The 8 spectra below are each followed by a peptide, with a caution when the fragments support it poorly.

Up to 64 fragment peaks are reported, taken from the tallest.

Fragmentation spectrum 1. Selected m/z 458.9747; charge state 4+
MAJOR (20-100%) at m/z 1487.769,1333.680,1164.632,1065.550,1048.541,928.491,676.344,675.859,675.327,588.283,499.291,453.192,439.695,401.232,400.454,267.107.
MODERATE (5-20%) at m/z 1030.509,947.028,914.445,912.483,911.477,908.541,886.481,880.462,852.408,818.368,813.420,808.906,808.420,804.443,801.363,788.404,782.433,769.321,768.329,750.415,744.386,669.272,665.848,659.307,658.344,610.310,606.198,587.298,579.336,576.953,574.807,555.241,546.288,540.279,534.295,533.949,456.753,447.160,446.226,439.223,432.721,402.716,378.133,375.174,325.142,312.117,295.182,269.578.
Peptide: SEEHWVHESGRPVQR (99%)
Intensity explained: 46%; Cleavages seen: 7 of 14; Protein's organism: Homo sapiens; Specificity: one end was not made by the enzyme
Ions assigned:
267.107: int. EH
453.192: b7++
499.291: y4+
669.272: b5+
675.859: y11++
744.386: y12++
768.329: b6+
782.433: y7-NH3+
808.906: y13++
911.477: y8-NH3+
928.491: y8+
1048.541: y9-NH3+
1065.550: y9+
1164.632: y10+
1333.680: y11-NH3+
1487.769: y12+

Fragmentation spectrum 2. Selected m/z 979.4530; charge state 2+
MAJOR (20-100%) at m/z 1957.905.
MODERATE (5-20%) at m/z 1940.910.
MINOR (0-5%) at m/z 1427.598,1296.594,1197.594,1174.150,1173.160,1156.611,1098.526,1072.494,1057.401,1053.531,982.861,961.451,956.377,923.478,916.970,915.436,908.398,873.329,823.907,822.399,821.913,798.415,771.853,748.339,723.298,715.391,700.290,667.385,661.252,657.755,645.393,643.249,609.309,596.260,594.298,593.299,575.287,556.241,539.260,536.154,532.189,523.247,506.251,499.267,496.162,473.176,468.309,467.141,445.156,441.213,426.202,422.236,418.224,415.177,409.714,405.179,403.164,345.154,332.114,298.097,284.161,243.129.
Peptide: EADESLNFEEQILEAAK and a sodium ion in place of a proton (+21.982 Da), position not fixed by the fragments (40%)
Ions assigned:
418.224: y4+
445.156: b4+
532.189: b5+
821.913: y14++
1057.401: b9+
1296.594: y11-NH3+
1427.598: b12+
1957.905: p+

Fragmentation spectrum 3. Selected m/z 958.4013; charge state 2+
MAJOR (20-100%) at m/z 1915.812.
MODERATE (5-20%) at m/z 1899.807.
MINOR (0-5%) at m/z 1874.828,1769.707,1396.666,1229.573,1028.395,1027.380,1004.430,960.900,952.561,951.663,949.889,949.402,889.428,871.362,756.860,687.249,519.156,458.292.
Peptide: EC[+57.0215]DNPAPQN[+0.9840]GGASC[+57.0215]PGRK (55%); or EC[+57.0215]DNPAPQ[+0.9840]NGGASC[+57.0215]PGRK (5%)
Ions assigned for the first candidate:
519.156: b4+
687.249: b6+
889.428: y9+
949.402: p-H2O++
949.889: p-NH3++
1027.380: b9+
1229.573: y12+
1769.707: b17+
1915.812: p+

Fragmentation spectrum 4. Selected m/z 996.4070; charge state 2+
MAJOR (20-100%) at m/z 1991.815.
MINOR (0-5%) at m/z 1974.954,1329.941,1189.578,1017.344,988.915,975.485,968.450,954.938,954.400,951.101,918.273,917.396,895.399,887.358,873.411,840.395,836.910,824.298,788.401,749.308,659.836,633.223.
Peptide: C[+119.0041]GQEEHDVLLSNEEDR (35%)
Ions assigned:
749.308: y6+
918.273: b7+
975.485: y8+
1017.344: b8+
1189.578: y10+
1991.815: p+

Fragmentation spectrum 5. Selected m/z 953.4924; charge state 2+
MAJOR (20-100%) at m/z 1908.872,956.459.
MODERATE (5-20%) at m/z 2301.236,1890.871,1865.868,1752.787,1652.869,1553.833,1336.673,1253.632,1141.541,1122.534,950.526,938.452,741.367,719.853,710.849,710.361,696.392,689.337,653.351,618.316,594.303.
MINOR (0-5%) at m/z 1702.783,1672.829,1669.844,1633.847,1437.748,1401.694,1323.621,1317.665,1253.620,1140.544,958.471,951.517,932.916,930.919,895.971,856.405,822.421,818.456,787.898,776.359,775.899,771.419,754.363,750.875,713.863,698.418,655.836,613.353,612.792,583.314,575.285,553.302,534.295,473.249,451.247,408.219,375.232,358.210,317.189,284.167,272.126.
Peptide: TLHGQGFSQPSLTTLTAF (90%)
Intensity explained: 29%; Cleavages seen: 6 of 17; Protein's organism: Homo sapiens; Specificity: one end was not made by the enzyme
Ions assigned:
534.295: y5-H2O+
594.303: b6+
613.353: int. PSLTTL
618.316: b12-H2O++
653.351: y6+
719.853: b14-NH3++
741.367: b7+
775.899: b15-H2O++
938.452: b9-H2O+
950.526: y9+
956.459: b9+
1122.534: b11-H2O+
1140.544: b11+
1141.541: b11+ isotope
1253.632: b12+
1336.673: b13-H2O+
1669.844: b16+

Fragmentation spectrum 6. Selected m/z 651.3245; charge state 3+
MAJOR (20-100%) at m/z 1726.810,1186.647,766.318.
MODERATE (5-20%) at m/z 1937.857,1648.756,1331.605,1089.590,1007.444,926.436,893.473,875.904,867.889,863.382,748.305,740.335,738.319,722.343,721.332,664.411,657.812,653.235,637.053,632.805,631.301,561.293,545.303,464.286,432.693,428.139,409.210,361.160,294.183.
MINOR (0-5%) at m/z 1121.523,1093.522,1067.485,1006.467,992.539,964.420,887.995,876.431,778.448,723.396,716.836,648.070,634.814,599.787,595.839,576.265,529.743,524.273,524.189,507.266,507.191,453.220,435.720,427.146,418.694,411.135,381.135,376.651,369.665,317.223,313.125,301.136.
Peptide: EHC[+57.0215]PELPPVDNSIFVAK (99%)
Intensity explained: 52%; Cleavages seen: 11 of 16; Protein's organism: Homo sapiens; Specificity: one end was not made by the enzyme
Ions assigned:
294.183: int. PPV
317.223: y3+
409.210: int. PPVD
427.146: b3+
464.286: y4+
524.189: b4+
545.303: y10++
653.235: b5+
664.411: y6+
738.319: a6+
748.305: b6-H2O+
766.318: b6+
778.448: y7+
863.382: b7+
876.431: y8-NH3+
893.473: y8+
992.539: y9+
1089.590: y10+
1186.647: y11+

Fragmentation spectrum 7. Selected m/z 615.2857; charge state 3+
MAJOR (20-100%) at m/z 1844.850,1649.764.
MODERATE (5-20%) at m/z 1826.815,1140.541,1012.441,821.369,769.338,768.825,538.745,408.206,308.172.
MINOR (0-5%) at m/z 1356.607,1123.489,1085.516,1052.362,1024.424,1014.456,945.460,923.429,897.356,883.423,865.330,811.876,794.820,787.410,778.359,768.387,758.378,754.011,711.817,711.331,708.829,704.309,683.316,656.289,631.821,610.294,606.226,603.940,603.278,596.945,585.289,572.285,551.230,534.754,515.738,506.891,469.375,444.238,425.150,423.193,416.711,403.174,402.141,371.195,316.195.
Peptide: GHIN[+0.9840]GSHKEDLANC[+57.0215]YK (75%)
Ions assigned:
308.172: b3+
416.711: b8++
423.193: b4+
538.745: b10++
704.309: b7+
711.331: y12++
1012.441: y8+
1140.541: y9+
1649.764: y14+

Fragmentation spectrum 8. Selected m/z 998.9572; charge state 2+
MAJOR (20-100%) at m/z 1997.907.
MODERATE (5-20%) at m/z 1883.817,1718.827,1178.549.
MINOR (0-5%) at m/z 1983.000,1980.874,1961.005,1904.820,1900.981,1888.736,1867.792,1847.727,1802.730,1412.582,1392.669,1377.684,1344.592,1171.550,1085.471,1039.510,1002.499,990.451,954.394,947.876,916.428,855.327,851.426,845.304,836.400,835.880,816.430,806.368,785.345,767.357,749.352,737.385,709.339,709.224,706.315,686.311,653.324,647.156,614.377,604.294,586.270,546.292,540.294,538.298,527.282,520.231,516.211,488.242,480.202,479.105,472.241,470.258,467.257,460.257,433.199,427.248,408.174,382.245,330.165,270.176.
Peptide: no reliable match

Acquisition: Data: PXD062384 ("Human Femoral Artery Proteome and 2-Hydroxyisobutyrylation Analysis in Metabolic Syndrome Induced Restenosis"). Derived from Homo sapiens. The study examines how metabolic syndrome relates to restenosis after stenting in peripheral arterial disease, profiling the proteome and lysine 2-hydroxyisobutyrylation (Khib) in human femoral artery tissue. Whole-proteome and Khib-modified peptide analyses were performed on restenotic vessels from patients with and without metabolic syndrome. The proteins were cleaved with trypsin. These spectra were measured on timsTOF Pro. The software merged each recognised isotope cluster into one peak at charge 1.